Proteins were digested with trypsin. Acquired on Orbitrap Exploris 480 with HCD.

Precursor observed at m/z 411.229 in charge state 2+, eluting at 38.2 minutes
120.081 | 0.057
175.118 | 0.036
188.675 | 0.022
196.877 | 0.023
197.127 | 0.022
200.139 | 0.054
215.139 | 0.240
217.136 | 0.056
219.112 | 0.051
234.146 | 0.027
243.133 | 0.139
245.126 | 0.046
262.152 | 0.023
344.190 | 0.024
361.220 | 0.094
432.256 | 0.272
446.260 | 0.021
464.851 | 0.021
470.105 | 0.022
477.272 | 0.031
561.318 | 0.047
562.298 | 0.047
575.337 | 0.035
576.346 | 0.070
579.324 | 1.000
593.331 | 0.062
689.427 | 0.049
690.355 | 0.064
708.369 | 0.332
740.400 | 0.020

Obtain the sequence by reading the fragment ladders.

A neutral mass of 820.443 Da follows from the precursor at m/z 411.229 with charge 2+.

y series read C-terminus first; origin at water plus a proton (19.018):
y1 175.118: +156.100 = R
y2 262.152: +87.034 = S
y3 361.220: +99.068 = V
y4 432.256: +71.036 = A
y5 579.324: +147.068 = F
y6 708.369: +129.045 = E
From the last y ion to the intact peptide (MH+): 113.08 = L/I

LEFAVSR is the matched peptide, and its calculated mass is 820.444 Da. These steps cannot tell L from I.

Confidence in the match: 99%
Fragment matches: 120.081 imm. F, 175.118 y1, 215.139 a2, 219.112 internal FA, 243.133 b2, 245.126 y2-NH3, 262.152 y2, 344.190 y3-NH3, 361.220 y3, 432.256 y4, 561.318 y5-H2O, 562.298 y5-NH3, 579.324 y5, 690.355 y6-H2O, 708.369 y6